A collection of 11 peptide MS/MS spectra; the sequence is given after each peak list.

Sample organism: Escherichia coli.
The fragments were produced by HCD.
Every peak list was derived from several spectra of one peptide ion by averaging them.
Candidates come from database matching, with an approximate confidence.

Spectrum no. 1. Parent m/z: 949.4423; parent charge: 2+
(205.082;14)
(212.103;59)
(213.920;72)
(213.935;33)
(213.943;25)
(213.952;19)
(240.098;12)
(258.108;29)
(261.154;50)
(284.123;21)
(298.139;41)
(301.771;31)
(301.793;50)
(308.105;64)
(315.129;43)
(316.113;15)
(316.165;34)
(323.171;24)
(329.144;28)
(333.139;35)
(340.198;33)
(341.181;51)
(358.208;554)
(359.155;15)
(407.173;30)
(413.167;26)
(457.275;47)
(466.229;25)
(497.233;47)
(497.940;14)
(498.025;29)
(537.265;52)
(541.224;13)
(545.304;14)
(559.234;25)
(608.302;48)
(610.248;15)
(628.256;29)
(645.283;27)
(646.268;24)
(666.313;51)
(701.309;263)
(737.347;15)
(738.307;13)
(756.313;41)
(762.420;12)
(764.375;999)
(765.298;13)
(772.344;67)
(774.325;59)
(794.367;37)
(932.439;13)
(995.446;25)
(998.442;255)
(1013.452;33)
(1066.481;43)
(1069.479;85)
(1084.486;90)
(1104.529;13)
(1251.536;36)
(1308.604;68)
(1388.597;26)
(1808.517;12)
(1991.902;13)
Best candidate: TEQSQPAAALEAPAAEQGE
ID confidence: very likely, 85%
Competing matches: none
Elemental formula: C78H124N22O33
Intensity explained: 11%
Bond coverage: 5 of 18
Fragment matches:
m/z 205.082: y2
m/z 333.139: y3
m/z 701.309: y7
m/z 772.344: y8
m/z 359.155: b3
m/z 315.129: y3-H2O
m/z 316.113: y3-NH3

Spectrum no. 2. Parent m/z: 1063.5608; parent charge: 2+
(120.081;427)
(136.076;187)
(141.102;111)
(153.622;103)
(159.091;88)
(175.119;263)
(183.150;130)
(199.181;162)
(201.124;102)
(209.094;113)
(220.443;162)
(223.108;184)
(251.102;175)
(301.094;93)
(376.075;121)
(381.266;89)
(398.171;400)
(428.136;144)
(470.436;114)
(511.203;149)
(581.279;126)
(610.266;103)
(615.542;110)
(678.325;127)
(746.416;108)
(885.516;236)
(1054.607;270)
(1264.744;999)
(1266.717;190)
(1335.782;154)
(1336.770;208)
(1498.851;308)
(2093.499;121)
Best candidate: SYFMVYAPLPAALVEWLR
ID confidence: very likely, 90%
Competing matches: none
Elemental formula: C104H152N22O24S
Intensity explained: 61%
Bond coverage: 7 of 17
Source protein: Isocitrate dehydrogenase kinase/phosphatase (aceK, P11071)
Fragment matches:
m/z 175.119: y1
m/z 1054.607: y9
m/z 1264.744: y11
m/z 1335.782: y12
m/z 1498.851: y13
m/z 251.102: b2
m/z 398.171: b3
m/z 511.203: b4-H2O
m/z 610.266: b5-H2O
m/z 223.108: a2
m/z 120.081: F immonium
m/z 136.076: Y immonium
m/z 159.091: W immonium
m/z 1336.770: y12 isotope

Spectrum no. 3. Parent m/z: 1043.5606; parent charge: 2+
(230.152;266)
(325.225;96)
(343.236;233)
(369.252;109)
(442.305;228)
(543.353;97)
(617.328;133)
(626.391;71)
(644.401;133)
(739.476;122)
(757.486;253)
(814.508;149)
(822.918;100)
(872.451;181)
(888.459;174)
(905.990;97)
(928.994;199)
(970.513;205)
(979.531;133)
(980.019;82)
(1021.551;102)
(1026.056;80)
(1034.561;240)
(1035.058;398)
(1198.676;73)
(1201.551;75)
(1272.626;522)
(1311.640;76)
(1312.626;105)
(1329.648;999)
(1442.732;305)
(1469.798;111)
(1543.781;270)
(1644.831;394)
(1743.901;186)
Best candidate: TKIVTTLGPATDRDNNLEK
ID confidence: near certain, 99%
Competing matches: none
Elemental formula: C88H152N26O32
Intensity explained: 92%
Bond coverage: 11 of 18
Source protein: Pyruvate kinase II (pykA, P21599)
Fragment matches:
m/z 617.328: y5
m/z 888.459: y7
m/z 1272.626: y11
m/z 1329.648: y12
m/z 1442.732: y13
m/z 1543.781: y14
m/z 1644.831: y15
m/z 822.918: y15++
m/z 1743.901: y16
m/z 872.451: y16++
m/z 928.994: y17++
m/z 230.152: b2
m/z 343.236: b3
m/z 442.305: b4
m/z 543.353: b5
m/z 644.401: b6
m/z 757.486: b7
m/z 814.508: b8
m/z 1198.676: b12
m/z 1469.798: b14
m/z 905.990: b17++
m/z 970.513: b18++
m/z 1311.640: y12-H2O
m/z 1312.626: y12-NH3
m/z 325.225: b3-H2O
m/z 626.391: b6-H2O
m/z 739.476: b7-H2O
m/z 1034.561: precursor-H2O++
m/z 1035.058: precursor-NH3++

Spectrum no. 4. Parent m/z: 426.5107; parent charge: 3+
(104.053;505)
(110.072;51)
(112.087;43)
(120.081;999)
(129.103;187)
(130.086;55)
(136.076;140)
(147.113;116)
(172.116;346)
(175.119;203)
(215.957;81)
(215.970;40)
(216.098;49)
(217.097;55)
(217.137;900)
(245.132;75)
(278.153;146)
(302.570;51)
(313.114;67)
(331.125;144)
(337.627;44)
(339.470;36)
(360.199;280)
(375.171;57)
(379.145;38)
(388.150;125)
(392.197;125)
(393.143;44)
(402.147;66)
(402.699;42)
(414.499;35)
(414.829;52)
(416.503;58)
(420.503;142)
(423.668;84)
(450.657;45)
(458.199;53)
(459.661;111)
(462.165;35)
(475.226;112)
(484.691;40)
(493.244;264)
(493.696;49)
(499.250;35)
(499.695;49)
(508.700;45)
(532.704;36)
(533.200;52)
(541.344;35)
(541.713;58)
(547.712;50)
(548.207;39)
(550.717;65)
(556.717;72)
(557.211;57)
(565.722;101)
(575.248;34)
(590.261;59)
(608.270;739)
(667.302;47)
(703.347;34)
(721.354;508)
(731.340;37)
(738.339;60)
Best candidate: TNDDFFEMMK
ID confidence: very likely, 90%
Competing matches: none
Elemental formula: C55H80N12O19S2
Intensity explained: 29%
Bond coverage: 4 of 9
Source protein: Transcription termination factor Rho (rho, P0AG30)
Fragment matches:
m/z 147.113: y1
m/z 278.153: y2
m/z 216.098: b2
m/z 331.125: b3
m/z 129.103: y1-H2O
m/z 130.086: y1-NH3
m/z 667.302: y5-H2O
m/z 313.114: b3-H2O
m/z 420.503: precursor-H2O+++
m/z 104.053: M immonium
m/z 120.081: F immonium

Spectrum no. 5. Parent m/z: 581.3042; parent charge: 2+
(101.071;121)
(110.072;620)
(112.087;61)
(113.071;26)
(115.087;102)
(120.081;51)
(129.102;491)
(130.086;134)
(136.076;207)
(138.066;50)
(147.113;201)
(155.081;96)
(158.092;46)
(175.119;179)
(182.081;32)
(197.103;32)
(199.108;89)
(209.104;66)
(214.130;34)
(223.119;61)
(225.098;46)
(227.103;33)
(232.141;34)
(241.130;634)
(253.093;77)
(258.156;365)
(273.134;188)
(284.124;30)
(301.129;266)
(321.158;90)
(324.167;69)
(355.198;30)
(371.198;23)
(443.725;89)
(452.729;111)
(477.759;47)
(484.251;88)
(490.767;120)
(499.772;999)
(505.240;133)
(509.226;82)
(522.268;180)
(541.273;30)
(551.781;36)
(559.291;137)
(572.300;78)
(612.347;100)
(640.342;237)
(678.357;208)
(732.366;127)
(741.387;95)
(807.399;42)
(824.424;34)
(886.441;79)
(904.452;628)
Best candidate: TRPEGVPSRY
ID confidence: near certain, 99%
Competing matches: none
Elemental formula: C50H80N16O16
Intensity explained: 45%
Bond coverage: 7 of 9
Source protein: Lipid A biosynthesis lauroyltransferase (lpxL, P0ACV0)
Fragment matches:
m/z 182.081: y1
m/z 522.268: y4
m/z 678.357: y6
m/z 807.399: y7
m/z 904.452: y8
m/z 452.729: y8++
m/z 258.156: b2
m/z 484.251: b4
m/z 541.273: b5
m/z 640.342: b6
m/z 824.424: b8
m/z 490.767: b9++
m/z 321.158: y2-NH3
m/z 505.240: y4-NH3
m/z 886.441: y8-H2O
m/z 443.725: y8-H2O++
m/z 241.130: b2-NH3
m/z 612.347: a6
m/z 572.300: precursor-H2O++
m/z 199.108: internal PE-CO
m/z 227.103: internal PE
m/z 284.124: internal PEG
m/z 112.087: R-NH3 immonium
m/z 136.076: Y immonium

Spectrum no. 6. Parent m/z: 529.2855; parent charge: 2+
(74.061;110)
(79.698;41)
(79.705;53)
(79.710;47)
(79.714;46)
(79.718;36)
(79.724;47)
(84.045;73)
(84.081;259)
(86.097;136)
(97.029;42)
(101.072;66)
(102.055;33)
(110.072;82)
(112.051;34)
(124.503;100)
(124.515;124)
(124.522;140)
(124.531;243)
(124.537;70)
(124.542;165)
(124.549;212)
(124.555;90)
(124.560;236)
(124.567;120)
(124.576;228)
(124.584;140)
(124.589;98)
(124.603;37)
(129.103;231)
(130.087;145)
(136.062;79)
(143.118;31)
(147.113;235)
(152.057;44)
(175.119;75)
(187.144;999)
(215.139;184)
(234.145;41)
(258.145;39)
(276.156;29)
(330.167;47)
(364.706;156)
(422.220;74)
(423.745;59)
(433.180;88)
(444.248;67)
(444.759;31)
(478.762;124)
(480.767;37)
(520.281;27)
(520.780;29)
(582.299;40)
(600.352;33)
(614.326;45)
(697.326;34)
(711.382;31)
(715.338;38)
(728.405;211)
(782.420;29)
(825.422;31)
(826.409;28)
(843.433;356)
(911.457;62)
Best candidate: TLDQRPAEK
ID confidence: near certain, 99%
Competing matches: none
Elemental formula: C44H76N14O16
Intensity explained: 56%
Bond coverage: 8 of 8
Source protein: Probable zinc protease PqqL (pqqL, P31828)
Fragment matches:
m/z 147.113: y1
m/z 276.156: y2
m/z 444.248: y4
m/z 600.352: y5
m/z 728.405: y6
m/z 364.706: y6++
m/z 843.433: y7
m/z 422.220: y7++
m/z 478.762: y8++
m/z 215.139: b2
m/z 330.167: b3
m/z 614.326: b5
m/z 711.382: b6
m/z 782.420: b7
m/z 911.457: b8
m/z 129.103: y1-H2O
m/z 130.087: y1-NH3
m/z 258.145: y2-H2O
m/z 825.422: y7-H2O
m/z 826.409: y7-NH3
m/z 74.061: a1
m/z 187.144: a2
m/z 520.281: precursor-H2O++
m/z 84.045: E-H2O immonium
m/z 84.081: K-NH3 immonium
m/z 86.097: L/I immonium
m/z 101.072: Q immonium
m/z 102.055: E immonium
m/z 520.780: precursor-H2O++ isotope

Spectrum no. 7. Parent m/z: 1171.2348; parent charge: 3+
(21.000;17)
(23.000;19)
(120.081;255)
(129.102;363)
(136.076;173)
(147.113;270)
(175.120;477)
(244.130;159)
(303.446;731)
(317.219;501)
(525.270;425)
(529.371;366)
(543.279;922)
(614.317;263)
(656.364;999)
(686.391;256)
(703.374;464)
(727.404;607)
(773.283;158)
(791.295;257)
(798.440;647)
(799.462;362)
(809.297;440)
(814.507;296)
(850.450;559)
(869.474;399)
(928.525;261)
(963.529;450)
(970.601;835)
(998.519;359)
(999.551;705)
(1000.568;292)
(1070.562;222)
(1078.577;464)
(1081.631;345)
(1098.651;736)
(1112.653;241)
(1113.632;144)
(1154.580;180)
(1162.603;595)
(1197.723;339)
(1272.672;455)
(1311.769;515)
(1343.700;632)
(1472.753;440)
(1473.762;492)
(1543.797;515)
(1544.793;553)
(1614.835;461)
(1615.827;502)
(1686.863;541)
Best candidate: SSATAEDM[Oxidation]PDASFAGQQETFLNVQGVDAVLVAVK
ID confidence: very likely, 90%
Competing matches: none
Elemental formula: C151H239N39O55S
Intensity explained: 29%
Bond coverage: 9 of 33
Fragment matches:
m/z 147.113: y1
m/z 317.219: y3
m/z 529.371: y5
m/z 814.507: y8
m/z 970.601: y10
m/z 1098.651: y11
m/z 1197.723: y12
m/z 1311.769: y13
m/z 809.297: b8
m/z 129.102: y1-H2O
m/z 1081.631: y11-NH3
m/z 1343.700: y26-NH3++
m/z 791.295: b8-H2O
m/z 244.130: internal ATA
m/z 120.081: F immonium

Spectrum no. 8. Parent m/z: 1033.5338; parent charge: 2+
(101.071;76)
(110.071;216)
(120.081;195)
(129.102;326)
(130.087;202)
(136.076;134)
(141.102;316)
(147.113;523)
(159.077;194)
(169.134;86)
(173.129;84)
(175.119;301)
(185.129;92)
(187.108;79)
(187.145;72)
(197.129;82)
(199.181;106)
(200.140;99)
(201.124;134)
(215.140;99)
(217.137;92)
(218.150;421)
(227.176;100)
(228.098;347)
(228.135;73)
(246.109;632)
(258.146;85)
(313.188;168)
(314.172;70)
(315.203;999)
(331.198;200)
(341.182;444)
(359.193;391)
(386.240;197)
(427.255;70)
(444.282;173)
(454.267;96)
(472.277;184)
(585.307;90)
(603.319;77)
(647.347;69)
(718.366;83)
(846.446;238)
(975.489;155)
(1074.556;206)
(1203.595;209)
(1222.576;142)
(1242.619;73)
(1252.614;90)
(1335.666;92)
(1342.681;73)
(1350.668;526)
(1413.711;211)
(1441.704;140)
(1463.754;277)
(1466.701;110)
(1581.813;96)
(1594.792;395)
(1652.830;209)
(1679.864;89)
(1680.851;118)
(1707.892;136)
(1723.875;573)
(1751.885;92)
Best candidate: TGSLIMIFEVEGAAPAAAPAK + a sodium ion in place of a proton (+21.982 Da) (site open)
ID confidence: near certain, 99%
Competing matches: none
Source protein: Dihydrolipoyllysine-residue acetyltransferase component of pyruvate dehydrogenase complex (aceF, P06959)
Fragment matches:
m/z 147.113: y1
m/z 218.150: y2
m/z 315.203: y3
m/z 386.240: y4
m/z 975.489: y11
m/z 1074.556: y12
m/z 1203.595: y13
m/z 1350.668: y14
m/z 1463.754: y15
m/z 1594.792: y16
m/z 1707.892: y17
m/z 159.077: b2
m/z 246.109: b3
m/z 359.193: b4
m/z 472.277: b5
m/z 603.319: b6
m/z 1441.704: b14
m/z 129.102: y1-H2O
m/z 130.087: y1-NH3
m/z 200.140: y2-H2O
m/z 201.124: y2-NH3
m/z 228.098: b3-H2O
m/z 341.182: b4-H2O
m/z 454.267: b5-H2O
m/z 585.307: b6-H2O
m/z 331.198: a4
m/z 444.282: a5
m/z 1413.711: a14
m/z 199.181: internal LI-CO
m/z 227.176: internal LI
m/z 258.146: internal GSL
m/z 120.081: F immonium

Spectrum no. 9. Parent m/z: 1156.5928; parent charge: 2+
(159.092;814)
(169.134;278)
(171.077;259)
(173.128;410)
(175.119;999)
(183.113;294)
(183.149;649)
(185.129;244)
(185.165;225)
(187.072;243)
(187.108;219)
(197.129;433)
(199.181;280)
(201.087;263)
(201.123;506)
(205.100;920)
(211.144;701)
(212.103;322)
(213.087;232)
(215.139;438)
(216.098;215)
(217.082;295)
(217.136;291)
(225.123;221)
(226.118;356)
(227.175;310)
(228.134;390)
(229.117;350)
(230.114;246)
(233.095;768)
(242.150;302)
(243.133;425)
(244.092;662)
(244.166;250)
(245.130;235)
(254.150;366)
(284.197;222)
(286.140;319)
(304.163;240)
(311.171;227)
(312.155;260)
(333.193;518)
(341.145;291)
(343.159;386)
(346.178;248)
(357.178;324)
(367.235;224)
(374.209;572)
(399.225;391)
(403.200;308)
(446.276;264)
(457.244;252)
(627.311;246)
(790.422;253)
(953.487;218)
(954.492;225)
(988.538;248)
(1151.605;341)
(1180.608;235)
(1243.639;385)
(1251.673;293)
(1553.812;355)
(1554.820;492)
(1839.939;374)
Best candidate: TMLGLDQPLYVQYGTWLWK
ID confidence: near certain, 99%
Competing matches: none
Elemental formula: C111H162N24O28S
Intensity explained: 33%
Bond coverage: 9 of 18
Source protein: Nickel transport system permease protein NikB (nikB, P33591)
Fragment matches:
m/z 333.193: y2
m/z 446.276: y3
m/z 790.422: y6
m/z 953.487: y7
m/z 1180.608: y9
m/z 1553.812: y12
m/z 233.095: b2
m/z 346.178: b3
m/z 403.200: b4
m/z 205.100: a2
m/z 284.197: internal LGL
m/z 286.140: internal GLD
m/z 341.145: internal DQP
m/z 357.178: internal LDQ
m/z 374.209: internal PLY
m/z 399.225: internal LGLD
m/z 159.092: W immonium
m/z 954.492: y7 isotope
m/z 1554.820: y12 isotope

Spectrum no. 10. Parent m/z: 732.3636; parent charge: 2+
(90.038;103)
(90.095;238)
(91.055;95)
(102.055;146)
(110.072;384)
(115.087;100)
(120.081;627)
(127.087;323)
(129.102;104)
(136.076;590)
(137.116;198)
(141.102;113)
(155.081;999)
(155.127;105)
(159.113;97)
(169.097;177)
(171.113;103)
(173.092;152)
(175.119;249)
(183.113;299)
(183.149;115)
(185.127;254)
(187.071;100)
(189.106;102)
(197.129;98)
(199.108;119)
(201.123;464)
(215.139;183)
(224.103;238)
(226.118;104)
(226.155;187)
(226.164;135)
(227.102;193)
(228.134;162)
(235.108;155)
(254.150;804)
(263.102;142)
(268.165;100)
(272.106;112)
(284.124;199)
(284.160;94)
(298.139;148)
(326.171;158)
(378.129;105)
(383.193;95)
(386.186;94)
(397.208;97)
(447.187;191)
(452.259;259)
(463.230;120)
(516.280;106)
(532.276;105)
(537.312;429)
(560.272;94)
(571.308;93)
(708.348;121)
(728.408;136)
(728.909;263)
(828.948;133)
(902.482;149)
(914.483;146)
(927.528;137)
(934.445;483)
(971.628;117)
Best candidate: STLN[Deamidated]LPETGFPMR
ID confidence: very likely, 90%
Competing matches: none
Elemental formula: C64H102N16O21S
Intensity explained: 16%
Bond coverage: 4 of 12
Source protein: Isoleucine--tRNA ligase (ileS, P00956)
Fragment matches:
m/z 175.119: y1
m/z 708.348: y6
m/z 934.445: y8
m/z 914.483: b9
m/z 386.186: y3-NH3
m/z 532.276: y4-H2O
m/z 284.160: b3-H2O
m/z 102.055: E immonium
m/z 120.081: F immonium

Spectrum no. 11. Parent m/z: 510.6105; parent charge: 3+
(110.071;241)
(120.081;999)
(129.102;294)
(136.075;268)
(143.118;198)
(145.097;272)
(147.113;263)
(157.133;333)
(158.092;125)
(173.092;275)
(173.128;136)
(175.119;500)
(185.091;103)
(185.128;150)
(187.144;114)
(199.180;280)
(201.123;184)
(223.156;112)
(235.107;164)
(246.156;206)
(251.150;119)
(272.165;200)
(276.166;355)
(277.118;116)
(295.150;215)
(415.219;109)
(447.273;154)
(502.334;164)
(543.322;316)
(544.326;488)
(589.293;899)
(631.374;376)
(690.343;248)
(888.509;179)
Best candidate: TAELLVNVTPSETR
ID confidence: very likely, 90%
Competing matches: none
Elemental formula: C65H112N18O24
Intensity explained: 33%
Bond coverage: 6 of 13
Source protein: Ribonuclease G (rng, P0A9J0)
Fragment matches:
m/z 175.119: y1
m/z 276.166: y2
m/z 589.293: y5
m/z 295.150: y5++
m/z 690.343: y6
m/z 173.092: b2
m/z 415.219: b4
m/z 158.092: y1-NH3
m/z 145.097: a2